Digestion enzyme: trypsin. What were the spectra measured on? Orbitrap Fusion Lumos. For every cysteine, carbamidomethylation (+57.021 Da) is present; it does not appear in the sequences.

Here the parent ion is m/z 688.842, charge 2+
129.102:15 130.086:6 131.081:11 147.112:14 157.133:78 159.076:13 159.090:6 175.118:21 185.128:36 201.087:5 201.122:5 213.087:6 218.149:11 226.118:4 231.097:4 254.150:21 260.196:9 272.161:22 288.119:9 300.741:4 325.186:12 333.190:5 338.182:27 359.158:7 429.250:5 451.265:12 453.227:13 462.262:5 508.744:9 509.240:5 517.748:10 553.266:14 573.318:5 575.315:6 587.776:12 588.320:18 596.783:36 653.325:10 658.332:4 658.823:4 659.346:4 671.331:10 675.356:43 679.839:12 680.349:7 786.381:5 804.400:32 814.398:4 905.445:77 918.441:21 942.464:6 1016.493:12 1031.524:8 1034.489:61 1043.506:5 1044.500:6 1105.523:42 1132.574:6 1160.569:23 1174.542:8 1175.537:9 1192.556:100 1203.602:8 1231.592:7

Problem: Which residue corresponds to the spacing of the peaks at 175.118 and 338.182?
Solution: The peaks are 163.064 apart, matching tyrosine (Y) with residue mass 163.063.

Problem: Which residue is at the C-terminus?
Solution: R, that is, arginine.

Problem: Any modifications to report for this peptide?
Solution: The answer is no.

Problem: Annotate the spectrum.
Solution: 131.081 [internal SA-CO] | 157.133 [a2] | 159.076 [internal SA] | 175.118 [y1] | 185.128 [b2] | 201.087 [internal AE] | 201.122 [internal LS] | 213.087 [internal ET-H2O] | 231.097 [internal ET] | 254.150 [b3-H2O] | 272.161 [b3] | 288.119 [internal SAE] | 325.186 [b4-H2O] | 338.182 [y2] | 451.265 [y3] | 453.227 [y7^2] | 508.744 [y8-H2O^2] | 509.240 [y8-NH3^2] | 517.748 [y8^2] | 553.266 [y9^2] | 587.776 [y10-H2O^2] | 588.320 [y4] | 596.783 [y10^2] | 653.325 [y11^2] | 658.332 [y5-NH3] | 675.356 [y5] | 679.839 [precursor-H2O^2] | 786.381 [y6-H2O] | 804.400 [y6] | 905.445 [y7] | 1034.489 [y8] | 1105.523 [y9] | 1174.542 [y10-H2O] | 1175.537 [y10-NH3] | 1192.556 [y10]

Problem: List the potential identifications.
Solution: ALSAETESHIYR
Assignment confidence: 99%

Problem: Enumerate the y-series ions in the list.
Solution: y1, y2, y3, y4, y5, y6, y7, y8, y9, y10 and y11.

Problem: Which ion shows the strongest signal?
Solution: At m/z 1192.556: y10, corresponding to the last 10 residues (SAETESHIYR), charge 1+.